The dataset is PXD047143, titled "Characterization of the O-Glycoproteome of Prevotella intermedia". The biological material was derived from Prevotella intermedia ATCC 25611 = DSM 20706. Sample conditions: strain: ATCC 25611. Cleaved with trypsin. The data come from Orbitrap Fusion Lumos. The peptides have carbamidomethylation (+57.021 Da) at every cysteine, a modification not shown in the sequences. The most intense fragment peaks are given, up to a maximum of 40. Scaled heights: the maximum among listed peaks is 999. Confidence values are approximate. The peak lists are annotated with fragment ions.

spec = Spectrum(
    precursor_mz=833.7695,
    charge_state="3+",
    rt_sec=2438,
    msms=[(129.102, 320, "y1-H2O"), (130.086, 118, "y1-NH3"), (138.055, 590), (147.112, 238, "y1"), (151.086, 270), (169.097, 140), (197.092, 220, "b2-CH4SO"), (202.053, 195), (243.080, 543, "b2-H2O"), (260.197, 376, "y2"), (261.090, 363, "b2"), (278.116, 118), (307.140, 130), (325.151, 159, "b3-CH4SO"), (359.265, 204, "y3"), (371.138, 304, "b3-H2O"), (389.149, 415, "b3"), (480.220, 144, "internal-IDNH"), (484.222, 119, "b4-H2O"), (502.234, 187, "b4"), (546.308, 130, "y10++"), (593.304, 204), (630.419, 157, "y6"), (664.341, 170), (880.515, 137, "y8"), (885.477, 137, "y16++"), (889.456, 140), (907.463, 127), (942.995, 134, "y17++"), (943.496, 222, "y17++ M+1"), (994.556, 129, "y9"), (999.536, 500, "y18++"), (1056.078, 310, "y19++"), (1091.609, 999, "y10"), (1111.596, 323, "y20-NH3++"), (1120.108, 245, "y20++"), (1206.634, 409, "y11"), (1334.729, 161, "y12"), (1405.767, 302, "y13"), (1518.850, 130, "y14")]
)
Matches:
  (+42.01)-AM(+15.99)QIIDNHLAKDPNSYSALVLK (80%)
  none of these (20%)